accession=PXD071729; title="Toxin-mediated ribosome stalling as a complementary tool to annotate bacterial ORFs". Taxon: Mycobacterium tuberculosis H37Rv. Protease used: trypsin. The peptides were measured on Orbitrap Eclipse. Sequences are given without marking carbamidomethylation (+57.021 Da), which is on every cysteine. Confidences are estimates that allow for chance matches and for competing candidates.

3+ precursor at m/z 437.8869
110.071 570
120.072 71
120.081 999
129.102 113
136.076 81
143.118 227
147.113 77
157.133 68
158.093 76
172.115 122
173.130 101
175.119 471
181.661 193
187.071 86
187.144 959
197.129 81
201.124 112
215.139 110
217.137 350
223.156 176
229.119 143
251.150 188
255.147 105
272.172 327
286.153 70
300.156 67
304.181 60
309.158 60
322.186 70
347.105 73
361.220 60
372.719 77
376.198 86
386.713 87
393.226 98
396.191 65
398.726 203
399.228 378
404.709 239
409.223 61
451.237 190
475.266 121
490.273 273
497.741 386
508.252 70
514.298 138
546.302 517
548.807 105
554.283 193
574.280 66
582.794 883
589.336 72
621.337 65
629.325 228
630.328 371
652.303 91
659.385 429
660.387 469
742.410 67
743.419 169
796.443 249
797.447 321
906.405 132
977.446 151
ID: FGIADRFENSR, probability 0.99
Calculated mass: 1310.6367 Da
Matched intensity: 29%
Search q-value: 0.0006
Precursor neutral mass: 1310.639 Da
Fragment annotation: 175.119: y1 | 376.198: y3 | 652.303: y5 | 404.709: y6^2 | 497.741: y8^2 | 554.283: y9^2 | 582.794: y10^2 | 158.093: y1-NH3 | 396.191: y6-NH3^2 | 906.405: y7-NH3 | 977.446: y8-NH3 | 574.280: y10-NH3^2 | 300.156: internal-IAD | 120.081: imm(F)